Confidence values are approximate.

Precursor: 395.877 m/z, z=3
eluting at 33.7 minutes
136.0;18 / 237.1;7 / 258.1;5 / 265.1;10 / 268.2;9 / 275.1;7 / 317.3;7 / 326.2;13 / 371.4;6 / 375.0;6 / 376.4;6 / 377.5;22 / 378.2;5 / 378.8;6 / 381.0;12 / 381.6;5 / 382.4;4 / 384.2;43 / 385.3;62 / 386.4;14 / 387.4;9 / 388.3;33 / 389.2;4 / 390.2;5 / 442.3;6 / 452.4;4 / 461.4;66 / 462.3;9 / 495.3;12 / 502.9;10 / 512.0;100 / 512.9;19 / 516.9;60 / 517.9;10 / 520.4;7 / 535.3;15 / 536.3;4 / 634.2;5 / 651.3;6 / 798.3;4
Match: YTKEEFIQK, very high
Modifications: none | Explained intensity: 49% | Backbone bonds with an ion: 6 of 8 | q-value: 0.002 | Protein match: Glucosaminidase domain-containing protein (lytG, R4Z8D7) | Location: 42-50 | Species: Streptococcus agalactiae | Neutral mass: 1184.609 Da | Termini: one end was not made by the enzyme | Stretches of unproven order: K3-E5
Peak assignments:
275.1	y2
388.3	y3
535.3	y4
268.2	y4(2+)
461.4	y7(2+)
512.0	y8(2+)
265.1	b2
651.3	b5
326.2	b5(2+)
798.3	b6
520.4	b8(2+)
258.1	y2-NH3
502.9	y8-H2O(2+)
634.2	b5-NH3
237.1	a2
136.0	Y immonium
389.2	y3 13C
536.3	y4 13C

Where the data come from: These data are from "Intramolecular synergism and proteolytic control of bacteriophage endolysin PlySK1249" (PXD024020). The study covers Streptococcus agalactiae FSL S3-026 and Streptococcus dysgalactiae subsp. equisimilis SK1249. The protease used was trypsin. Fragment m/z values are accurate only to about 0.5.